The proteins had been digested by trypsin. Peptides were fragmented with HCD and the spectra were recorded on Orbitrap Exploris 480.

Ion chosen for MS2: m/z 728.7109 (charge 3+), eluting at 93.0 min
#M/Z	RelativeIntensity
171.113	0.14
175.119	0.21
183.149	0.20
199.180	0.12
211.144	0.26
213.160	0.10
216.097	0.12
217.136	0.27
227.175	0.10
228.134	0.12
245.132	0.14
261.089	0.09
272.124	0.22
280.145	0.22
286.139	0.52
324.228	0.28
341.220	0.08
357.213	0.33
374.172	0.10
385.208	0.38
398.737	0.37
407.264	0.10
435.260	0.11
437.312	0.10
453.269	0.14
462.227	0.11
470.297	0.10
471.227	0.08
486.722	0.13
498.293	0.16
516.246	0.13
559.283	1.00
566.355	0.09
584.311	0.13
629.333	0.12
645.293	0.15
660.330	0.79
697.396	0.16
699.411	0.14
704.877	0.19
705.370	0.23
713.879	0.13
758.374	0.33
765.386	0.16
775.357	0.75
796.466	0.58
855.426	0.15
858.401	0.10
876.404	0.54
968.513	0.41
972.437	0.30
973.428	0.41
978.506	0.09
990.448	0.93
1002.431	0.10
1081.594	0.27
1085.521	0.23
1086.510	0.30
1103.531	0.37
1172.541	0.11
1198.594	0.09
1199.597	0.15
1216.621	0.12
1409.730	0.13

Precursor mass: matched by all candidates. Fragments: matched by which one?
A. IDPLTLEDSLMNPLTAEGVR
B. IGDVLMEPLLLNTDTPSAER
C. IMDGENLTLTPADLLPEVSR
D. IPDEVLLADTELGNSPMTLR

B, sequence IGDVLMEPLLLNTDTPSAER. Matched b and y ions by option: 2 for A, 20 for B, 2 for C and 3 for D.

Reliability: 0.99
Labelled peaks: 171.113 -> b2; 175.119 -> y1; 183.149 -> internal PL-CO; 199.180 -> internal LL-CO; 211.144 -> internal PL; 213.160 -> internal VL; 216.097 -> internal NT; 217.136 -> internal LM-CO; 227.175 -> internal LL; 228.134 -> internal LN; 245.132 -> internal LM; 261.089 -> internal ME; 272.124 -> internal GDV; 280.145 -> y5^2+; 286.139 -> b3; 324.228 -> internal PLL; 341.220 -> internal LLN; 357.213 -> a4; 374.172 -> internal LME; 385.208 -> b4; 437.312 -> internal PLLL; 453.269 -> internal EPLL; 462.227 -> y4; 470.297 -> a5; 471.227 -> internal LMEP; 486.722 -> y9-H2O^2+; 498.293 -> b5; 559.283 -> y5; 629.333 -> b6; 660.330 -> y6; 704.877 -> y13-H2O^2+; 705.370 -> y13-NH3^2+; 713.879 -> y13^2+; 758.374 -> b7; 775.357 -> y7; 855.426 -> b8; 858.401 -> y8-H2O; 876.404 -> y8; 968.513 -> b9; 972.437 -> y9-H2O; 973.428 -> y9-NH3; 990.448 -> y9; 1081.594 -> b10; 1085.521 -> y10-H2O; 1086.510 -> y10-NH3; 1103.531 -> y10; 1198.594 -> y11-H2O; 1199.597 -> y11-NH3; 1216.621 -> y11; 1409.730 -> y13-NH3